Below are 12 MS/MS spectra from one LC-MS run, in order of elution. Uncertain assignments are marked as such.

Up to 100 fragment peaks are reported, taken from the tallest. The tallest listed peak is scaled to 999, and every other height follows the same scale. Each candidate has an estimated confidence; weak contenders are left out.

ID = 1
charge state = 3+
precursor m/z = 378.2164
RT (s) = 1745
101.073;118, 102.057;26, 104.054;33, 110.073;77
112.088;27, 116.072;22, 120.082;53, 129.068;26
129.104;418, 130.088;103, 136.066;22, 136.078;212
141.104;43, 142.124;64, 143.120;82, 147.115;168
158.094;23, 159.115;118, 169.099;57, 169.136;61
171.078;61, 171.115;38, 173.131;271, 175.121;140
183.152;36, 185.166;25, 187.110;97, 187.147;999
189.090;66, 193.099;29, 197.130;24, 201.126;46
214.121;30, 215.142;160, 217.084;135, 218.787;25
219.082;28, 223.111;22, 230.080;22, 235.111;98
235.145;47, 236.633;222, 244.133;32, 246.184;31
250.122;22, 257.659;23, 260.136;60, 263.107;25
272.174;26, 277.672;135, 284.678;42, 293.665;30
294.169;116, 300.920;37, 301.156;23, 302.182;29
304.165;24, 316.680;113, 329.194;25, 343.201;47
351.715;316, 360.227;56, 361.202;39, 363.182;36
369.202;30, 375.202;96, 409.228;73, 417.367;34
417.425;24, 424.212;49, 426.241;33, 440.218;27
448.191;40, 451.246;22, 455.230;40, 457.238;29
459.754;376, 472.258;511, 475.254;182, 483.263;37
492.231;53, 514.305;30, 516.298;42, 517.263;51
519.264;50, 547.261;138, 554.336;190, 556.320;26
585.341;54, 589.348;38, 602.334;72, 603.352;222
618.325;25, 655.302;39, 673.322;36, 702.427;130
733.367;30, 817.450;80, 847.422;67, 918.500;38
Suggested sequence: TITDVKDNVK
Match confidence: near certain, 99%
Peak assignments:
129.104,y1-H2O
130.088,y1-NH3
147.115,y1
187.147,a2
197.130,b2-H2O
215.142,b2
246.184,y2
293.665,y5-NH3++
302.182,y5++
343.201,y3-NH3
351.715,y6++
360.227,y3
409.228,y7++
451.246,y8-NH3++
459.754,y8++
475.254,y4
516.298,y9++
585.341,y5-H2O
603.352,y5
702.427,y6
817.450,y7
918.500,y8

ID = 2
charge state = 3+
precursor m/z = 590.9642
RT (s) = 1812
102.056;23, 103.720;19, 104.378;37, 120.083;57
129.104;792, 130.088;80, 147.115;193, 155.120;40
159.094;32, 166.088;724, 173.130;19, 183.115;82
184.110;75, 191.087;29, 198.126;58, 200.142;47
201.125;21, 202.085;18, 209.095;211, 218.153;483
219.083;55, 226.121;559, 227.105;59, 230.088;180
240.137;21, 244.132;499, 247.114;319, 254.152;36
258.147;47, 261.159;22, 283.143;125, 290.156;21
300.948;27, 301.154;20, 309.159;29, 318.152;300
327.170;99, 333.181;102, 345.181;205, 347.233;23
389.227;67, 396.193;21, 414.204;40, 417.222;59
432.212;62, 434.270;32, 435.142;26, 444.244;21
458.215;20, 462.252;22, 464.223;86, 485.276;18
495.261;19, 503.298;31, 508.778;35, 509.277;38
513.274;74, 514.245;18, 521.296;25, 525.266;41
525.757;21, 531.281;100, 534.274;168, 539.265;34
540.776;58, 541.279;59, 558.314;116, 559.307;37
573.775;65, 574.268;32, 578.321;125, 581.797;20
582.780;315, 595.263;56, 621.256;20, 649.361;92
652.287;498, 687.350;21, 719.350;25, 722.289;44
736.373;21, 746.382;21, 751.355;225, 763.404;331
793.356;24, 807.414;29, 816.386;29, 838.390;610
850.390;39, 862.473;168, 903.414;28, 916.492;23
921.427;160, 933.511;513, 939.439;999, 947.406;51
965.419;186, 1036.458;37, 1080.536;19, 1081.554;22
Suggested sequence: KSSAGQQEFANM(ox)TINK at M+1
Match confidence: likely, 70%
Peak assignments:
102.056,Imm-E
120.083,Imm-F
129.104,y1-H2O
130.088,y1-NH3
147.115,y1
198.126,b2-H2O
244.132,y2-NH3
261.159,y2
414.204,b5-NH3
541.279,b6-H2O
687.350,b7
719.350,y6-NH3
736.373,y6
807.414,y7
816.386,b8

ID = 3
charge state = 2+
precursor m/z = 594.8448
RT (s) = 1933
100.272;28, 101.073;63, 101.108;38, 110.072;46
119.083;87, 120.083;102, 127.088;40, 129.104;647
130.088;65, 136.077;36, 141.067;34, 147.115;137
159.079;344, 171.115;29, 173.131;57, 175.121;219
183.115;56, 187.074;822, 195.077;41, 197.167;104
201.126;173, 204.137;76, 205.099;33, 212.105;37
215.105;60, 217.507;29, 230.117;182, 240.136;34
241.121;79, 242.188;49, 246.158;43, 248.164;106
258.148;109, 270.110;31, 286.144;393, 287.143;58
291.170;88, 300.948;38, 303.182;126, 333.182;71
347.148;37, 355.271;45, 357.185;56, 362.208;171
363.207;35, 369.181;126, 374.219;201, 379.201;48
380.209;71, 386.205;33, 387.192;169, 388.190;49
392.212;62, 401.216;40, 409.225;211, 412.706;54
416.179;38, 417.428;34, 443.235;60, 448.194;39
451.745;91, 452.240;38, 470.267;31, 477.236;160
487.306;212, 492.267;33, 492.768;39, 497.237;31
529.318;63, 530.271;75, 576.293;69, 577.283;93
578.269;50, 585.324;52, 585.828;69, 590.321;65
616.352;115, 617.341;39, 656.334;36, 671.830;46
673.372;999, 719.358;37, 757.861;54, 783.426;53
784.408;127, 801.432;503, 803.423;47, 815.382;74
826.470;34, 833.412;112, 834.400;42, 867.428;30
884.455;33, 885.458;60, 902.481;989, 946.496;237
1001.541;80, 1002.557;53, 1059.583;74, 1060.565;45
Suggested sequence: KGAKVDLGSQ(deam)GK
Match confidence: toss-up, 50%
Peak assignments:
101.108,a1
129.104,y1-H2O
130.088,y1-NH3
147.115,y1
204.137,y2
240.136,b3-NH3
333.182,y3
477.236,y5
590.321,y6

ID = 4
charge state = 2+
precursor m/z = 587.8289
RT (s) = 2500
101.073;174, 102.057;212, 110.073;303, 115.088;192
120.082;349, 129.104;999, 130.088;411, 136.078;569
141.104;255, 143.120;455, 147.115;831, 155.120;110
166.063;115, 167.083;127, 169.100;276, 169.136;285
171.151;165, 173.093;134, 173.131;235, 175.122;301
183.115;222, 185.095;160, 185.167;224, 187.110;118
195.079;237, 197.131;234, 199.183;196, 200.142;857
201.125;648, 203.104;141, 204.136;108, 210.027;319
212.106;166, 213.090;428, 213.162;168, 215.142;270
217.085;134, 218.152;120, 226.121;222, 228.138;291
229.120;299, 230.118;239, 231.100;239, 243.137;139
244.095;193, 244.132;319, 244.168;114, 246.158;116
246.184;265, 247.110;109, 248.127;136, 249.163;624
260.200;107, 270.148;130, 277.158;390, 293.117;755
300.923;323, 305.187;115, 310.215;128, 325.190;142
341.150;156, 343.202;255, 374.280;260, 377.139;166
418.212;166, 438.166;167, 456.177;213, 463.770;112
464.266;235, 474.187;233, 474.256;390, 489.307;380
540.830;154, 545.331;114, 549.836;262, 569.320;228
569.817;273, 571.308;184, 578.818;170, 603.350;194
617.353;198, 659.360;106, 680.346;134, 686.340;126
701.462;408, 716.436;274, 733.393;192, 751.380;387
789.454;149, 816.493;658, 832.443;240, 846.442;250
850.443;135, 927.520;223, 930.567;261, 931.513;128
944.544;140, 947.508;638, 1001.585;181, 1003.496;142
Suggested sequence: TT(fo)QDLVDKVK
Match confidence: toss-up, 50%
Alternative assignments: T(fo)TQDLVDKVK (long shot, 25%); (fo)-TTQDLVDKVK (long shot, 15%)
The site of the modification is ambiguous.
Peak assignments, assuming the first:
101.073,Imm-Q
129.104,y1-H2O
130.088,y1-NH3
147.115,y1
203.104,a2
213.090,b2-H2O
231.100,b2
246.184,y2
341.150,b3-H2O
343.202,internal VDK
374.280,y3
456.177,b4-H2O
463.770,y8-H2O++
464.266,y8-NH3++
474.187,b4
489.307,y4
578.818,prec-H2O++
686.340,b6
701.462,y6
816.493,y7
927.520,y8-NH3
944.544,y8

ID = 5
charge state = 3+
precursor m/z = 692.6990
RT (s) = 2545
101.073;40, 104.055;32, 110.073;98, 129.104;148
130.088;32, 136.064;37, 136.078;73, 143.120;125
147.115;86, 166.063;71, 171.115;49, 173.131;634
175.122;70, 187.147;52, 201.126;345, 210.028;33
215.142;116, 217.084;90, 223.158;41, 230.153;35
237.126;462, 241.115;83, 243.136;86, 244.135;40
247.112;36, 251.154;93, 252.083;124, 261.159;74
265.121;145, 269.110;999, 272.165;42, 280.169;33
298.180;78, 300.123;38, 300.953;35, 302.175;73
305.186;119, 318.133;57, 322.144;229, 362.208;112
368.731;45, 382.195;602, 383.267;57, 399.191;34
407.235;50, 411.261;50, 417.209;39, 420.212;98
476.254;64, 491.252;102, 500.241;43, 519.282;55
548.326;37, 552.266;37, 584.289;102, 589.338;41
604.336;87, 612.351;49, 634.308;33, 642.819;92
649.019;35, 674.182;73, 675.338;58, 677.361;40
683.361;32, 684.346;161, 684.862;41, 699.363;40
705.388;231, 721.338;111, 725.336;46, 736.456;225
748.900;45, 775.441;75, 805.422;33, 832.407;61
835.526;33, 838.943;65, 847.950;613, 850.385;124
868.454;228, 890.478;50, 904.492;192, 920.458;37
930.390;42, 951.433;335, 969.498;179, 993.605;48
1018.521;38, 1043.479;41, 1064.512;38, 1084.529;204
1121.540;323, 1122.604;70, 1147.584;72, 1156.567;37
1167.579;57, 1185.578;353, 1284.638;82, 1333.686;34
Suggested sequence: MHIPTVIHEQN(deam)SVAGVTNK
Match confidence: near certain, 98%
Peak assignments:
101.073,Imm-Q
104.055,Imm-M
110.073,Imm-H
129.104,y1-H2O
130.088,y1-NH3
147.115,y1
241.115,a2
244.135,y2-NH3
261.159,y2
269.110,b2
280.169,internal PTV-H2O
298.180,internal PTV
362.208,y3
382.195,b3
548.326,internal PTVIH
589.338,y6
634.308,y12-NH3++
642.819,y12++
649.019,y18+++
699.363,y13++
748.900,y14++
775.441,y8
838.943,y16-H2O++
847.950,y16++
904.492,y17++
1018.521,y10
1147.584,y11
1284.638,y12

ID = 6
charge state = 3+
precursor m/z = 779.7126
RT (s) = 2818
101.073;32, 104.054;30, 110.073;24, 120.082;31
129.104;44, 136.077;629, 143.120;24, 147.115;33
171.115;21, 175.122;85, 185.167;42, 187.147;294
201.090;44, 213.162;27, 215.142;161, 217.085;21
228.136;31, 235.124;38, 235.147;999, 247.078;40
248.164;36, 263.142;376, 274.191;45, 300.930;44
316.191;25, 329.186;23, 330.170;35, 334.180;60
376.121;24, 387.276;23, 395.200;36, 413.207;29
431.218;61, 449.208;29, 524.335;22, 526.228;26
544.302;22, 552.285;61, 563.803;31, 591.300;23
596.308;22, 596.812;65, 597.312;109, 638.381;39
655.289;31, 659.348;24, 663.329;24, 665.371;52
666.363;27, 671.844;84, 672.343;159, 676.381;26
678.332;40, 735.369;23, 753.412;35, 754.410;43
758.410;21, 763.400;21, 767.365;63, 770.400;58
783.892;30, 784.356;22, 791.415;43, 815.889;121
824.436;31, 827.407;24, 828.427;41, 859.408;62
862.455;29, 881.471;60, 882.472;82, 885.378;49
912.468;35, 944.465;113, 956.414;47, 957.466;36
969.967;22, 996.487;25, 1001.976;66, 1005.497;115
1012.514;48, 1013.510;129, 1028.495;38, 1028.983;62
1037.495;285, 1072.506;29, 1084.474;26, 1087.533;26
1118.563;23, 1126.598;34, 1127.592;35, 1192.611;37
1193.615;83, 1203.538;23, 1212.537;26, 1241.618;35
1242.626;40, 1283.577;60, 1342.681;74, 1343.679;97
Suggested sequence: YVADGISPHLAQQATEEMM(ox)TK at M+1
Match confidence: very likely, 90%
Alternative assignments: YVADGISPHLAQQATEEM(ox)MTK at M+1 (long shot, 5%)
The site of the modification is ambiguous.
Peak assignments, assuming the first:
101.073,Imm-Q
104.054,Imm-M
110.073,Imm-H
129.104,y1-H2O
136.077,Imm-Y
143.120,internal VA-CO
147.115,y1
171.115,internal VA
235.147,a2
248.164,y2
263.142,b2
334.180,b3
395.200,y3
449.208,b4
655.289,y5
735.369,y13-CH4SO++
767.365,y13++
783.892,y14-CH4SO++
815.889,y14++
827.407,y15-CH4SO++
859.408,y15++
885.378,y7
912.468,y17-CH4SO++
944.465,y17++
956.414,y8
1001.976,y18++
1005.497,y19-CH4SO++
1028.495,y19-H2O++
1028.983,y19-NH3++
1037.495,y19++
1084.474,y9
1212.537,y10
1283.577,y11

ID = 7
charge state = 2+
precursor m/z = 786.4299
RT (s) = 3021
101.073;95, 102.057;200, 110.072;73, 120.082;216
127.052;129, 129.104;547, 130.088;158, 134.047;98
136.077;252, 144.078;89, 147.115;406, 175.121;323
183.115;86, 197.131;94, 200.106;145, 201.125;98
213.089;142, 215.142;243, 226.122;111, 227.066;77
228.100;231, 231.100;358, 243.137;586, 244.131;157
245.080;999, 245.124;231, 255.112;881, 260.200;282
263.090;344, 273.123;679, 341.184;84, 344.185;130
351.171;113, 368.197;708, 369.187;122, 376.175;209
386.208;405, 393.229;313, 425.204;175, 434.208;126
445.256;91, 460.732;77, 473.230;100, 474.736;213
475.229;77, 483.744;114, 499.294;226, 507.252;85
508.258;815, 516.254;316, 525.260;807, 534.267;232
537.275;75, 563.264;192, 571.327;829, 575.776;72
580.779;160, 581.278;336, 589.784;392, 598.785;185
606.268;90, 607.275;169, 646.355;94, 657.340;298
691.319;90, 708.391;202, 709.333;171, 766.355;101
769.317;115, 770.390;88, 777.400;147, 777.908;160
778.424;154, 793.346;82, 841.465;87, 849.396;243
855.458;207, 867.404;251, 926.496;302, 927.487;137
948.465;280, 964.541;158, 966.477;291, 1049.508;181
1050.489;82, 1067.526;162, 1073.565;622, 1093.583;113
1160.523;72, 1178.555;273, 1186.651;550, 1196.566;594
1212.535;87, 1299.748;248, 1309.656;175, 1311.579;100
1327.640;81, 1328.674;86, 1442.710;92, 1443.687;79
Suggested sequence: (cam)-NTIIFAFHPQAQK
Match confidence: likely, 65%
Peak assignments:
101.073,Imm-Q
110.072,Imm-H
120.082,Imm-F
129.104,y1-H2O
130.088,y1-NH3
144.078,a1
147.115,y1
255.112,b2-H2O
273.123,b2
368.197,b3-H2O
386.208,b3
499.294,b4
571.327,y5
708.391,y6
855.458,y7
926.496,y8
1073.565,y9
1186.651,y10
1299.748,y11

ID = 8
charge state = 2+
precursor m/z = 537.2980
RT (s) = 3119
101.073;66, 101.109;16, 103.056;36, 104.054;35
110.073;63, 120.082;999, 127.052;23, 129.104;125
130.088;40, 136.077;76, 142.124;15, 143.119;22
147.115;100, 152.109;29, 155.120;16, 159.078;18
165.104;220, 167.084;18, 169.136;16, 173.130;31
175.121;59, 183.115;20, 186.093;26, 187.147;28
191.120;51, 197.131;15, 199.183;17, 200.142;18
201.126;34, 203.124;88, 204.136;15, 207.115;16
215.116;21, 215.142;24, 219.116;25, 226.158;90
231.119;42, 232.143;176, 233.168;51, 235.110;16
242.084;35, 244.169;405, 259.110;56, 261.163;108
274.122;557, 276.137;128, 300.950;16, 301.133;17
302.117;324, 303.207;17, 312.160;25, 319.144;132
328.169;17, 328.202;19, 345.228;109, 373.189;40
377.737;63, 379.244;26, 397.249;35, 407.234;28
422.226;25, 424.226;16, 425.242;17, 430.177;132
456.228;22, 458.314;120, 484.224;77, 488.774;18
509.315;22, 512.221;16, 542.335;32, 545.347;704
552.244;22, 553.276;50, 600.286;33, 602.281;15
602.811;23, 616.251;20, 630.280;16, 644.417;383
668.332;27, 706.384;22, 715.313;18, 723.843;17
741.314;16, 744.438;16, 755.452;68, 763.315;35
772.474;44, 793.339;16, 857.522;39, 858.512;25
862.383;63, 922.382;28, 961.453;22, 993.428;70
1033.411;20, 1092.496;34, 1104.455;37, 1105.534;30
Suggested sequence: D(-h2o)GFQVSLIGR
Match confidence: very likely, 85%
Peak assignments:
101.073,Imm-Q
120.082,Imm-F
127.052,a2
173.130,internal SL-CO
175.121,y1
183.115,internal SL-H2O
201.126,internal SL
215.116,y2-NH3
232.143,y2
274.122,a3
276.137,internal FQ
302.117,b3
328.202,y3-NH3
345.228,y3
377.737,y7-H2O++
430.177,b4
458.314,y4
512.221,b5-NH3
545.347,y5
644.417,y6
755.452,y7-NH3
772.474,y7

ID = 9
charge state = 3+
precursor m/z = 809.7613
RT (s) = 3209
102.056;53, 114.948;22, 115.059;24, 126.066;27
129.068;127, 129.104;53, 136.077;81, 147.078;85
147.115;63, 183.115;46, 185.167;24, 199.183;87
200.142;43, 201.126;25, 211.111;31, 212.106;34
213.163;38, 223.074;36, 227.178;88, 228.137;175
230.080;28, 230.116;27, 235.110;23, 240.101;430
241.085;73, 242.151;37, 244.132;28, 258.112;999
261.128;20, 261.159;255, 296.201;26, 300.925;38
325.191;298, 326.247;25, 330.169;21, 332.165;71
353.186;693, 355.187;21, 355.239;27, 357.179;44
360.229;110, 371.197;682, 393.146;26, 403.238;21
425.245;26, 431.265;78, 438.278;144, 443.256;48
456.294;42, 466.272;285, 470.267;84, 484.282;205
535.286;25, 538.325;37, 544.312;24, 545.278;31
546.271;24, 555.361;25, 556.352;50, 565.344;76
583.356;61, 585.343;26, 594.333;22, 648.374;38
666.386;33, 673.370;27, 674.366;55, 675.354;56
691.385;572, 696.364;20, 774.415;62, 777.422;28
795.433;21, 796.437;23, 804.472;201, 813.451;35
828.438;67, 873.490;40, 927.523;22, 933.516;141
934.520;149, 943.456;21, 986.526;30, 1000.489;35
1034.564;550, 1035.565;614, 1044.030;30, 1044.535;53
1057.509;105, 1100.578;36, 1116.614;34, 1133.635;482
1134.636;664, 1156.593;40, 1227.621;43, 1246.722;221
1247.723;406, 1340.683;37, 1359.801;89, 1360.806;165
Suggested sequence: LNLDTTNTTILAVGGN(deam)GADFYKK
Match confidence: very likely, 90%
Peak assignments:
129.104,y1-H2O
136.077,Imm-Y
147.115,y1
200.142,a2
211.111,b2-NH3
228.137,b2
438.278,y3
585.343,y4
828.438,y7
943.456,y8
986.526,y19++
1000.489,y9
1044.030,y20++
1044.535,y20++ isotope
1057.509,y10
1100.578,y21++
1156.593,y11
1227.621,y12

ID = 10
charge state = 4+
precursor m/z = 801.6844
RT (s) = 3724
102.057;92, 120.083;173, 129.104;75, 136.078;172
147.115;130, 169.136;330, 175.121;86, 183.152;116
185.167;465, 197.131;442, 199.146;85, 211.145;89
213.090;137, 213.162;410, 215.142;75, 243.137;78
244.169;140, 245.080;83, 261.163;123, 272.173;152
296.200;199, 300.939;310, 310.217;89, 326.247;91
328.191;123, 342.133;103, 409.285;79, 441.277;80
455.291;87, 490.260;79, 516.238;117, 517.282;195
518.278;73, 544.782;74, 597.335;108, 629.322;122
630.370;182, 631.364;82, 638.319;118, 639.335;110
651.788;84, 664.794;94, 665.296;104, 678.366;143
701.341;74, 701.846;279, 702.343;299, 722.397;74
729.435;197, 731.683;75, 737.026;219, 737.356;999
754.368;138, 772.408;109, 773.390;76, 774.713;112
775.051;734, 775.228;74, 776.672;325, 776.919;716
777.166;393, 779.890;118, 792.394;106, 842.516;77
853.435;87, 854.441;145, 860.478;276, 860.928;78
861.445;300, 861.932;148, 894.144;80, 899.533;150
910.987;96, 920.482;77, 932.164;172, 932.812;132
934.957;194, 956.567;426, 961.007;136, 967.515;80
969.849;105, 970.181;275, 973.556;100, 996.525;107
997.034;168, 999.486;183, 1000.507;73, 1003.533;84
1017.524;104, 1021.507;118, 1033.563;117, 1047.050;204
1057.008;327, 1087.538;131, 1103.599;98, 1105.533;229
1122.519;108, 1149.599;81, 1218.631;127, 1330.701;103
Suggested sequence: VPVIDGSVTELTATLEKEVTVDEVNAAM(ox)KK at M+1
Match confidence: very likely, 90%
Peak assignments:
102.057,Imm-E
129.104,y1-H2O
147.115,y1
169.136,a2
197.131,b2
296.200,b3
409.285,b4
678.366,y6
932.164,y26+++
961.007,y17++
969.849,y27+++
970.181,y27+++ isotope
996.525,y18++
997.034,y18++ isotope
1021.507,y9
1033.563,b20-NH3++
1047.050,y19++
1103.599,y20++
1218.631,y22++

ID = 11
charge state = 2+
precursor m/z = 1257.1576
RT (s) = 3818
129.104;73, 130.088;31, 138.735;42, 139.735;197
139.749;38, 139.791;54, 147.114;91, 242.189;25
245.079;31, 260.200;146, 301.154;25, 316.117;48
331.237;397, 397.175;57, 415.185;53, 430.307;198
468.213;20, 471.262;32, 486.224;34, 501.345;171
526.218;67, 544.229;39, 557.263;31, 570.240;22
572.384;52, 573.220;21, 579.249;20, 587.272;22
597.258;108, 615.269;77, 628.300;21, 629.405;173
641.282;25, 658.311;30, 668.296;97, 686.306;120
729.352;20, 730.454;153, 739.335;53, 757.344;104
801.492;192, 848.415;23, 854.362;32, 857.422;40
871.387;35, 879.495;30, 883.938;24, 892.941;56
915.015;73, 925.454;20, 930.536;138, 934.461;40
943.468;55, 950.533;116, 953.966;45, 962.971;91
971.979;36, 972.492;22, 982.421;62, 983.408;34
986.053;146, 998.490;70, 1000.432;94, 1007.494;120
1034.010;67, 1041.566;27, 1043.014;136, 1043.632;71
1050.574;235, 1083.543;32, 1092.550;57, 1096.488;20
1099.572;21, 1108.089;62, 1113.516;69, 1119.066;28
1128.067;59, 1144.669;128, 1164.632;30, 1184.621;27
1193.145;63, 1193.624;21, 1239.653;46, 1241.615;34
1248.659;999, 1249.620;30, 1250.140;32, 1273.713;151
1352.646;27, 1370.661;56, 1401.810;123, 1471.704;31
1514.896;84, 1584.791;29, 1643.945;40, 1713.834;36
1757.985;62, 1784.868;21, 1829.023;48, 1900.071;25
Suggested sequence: none found

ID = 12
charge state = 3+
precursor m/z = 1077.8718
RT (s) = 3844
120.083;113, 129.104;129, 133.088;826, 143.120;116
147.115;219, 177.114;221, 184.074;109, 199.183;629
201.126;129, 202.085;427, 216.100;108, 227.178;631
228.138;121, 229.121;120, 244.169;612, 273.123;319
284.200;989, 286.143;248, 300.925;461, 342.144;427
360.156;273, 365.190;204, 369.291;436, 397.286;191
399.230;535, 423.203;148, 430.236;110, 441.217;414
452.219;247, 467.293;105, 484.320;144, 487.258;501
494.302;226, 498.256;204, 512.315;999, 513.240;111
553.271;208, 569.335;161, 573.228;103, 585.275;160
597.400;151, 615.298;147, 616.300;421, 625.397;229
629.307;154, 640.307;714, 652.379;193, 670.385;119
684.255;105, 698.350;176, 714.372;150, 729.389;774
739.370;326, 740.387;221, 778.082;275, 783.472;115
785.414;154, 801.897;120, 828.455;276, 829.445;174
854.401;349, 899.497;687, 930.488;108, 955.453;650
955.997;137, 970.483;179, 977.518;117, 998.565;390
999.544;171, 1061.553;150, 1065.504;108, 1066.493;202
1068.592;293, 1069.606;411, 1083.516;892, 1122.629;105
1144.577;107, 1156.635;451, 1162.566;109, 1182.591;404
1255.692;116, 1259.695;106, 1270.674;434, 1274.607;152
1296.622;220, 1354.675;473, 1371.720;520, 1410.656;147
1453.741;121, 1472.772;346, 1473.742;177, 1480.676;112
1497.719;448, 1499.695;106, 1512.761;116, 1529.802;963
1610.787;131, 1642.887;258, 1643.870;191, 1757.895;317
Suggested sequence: NSASVGSLFNDSLLNTLSNNVQTDVSTSSMK at M+1
Match confidence: very likely, 95%
Peak assignments:
120.083,Imm-F
129.104,y1-H2O
147.115,y1
184.074,b2-H2O
202.085,b2
273.123,b3
342.144,b4-H2O
360.156,b4
365.190,y3
441.217,b5-H2O
452.219,y4
553.271,y5
585.275,b7-H2O
640.307,y6
698.350,b8-H2O
739.370,y7
854.401,y8
955.453,y9
1065.504,y10-H2O
1066.493,y10-NH3
1083.516,y10
1182.591,y11
1274.607,b13-H2O
1296.622,y12
1410.656,y13
1480.676,y14-NH3
1497.719,y14
1610.787,y15

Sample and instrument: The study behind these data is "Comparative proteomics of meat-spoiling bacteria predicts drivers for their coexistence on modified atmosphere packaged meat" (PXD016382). The proteins were cleaved with trypsin. The mass spectrometer used was Q Exactive HF-X, with HCD as the fragmentation method.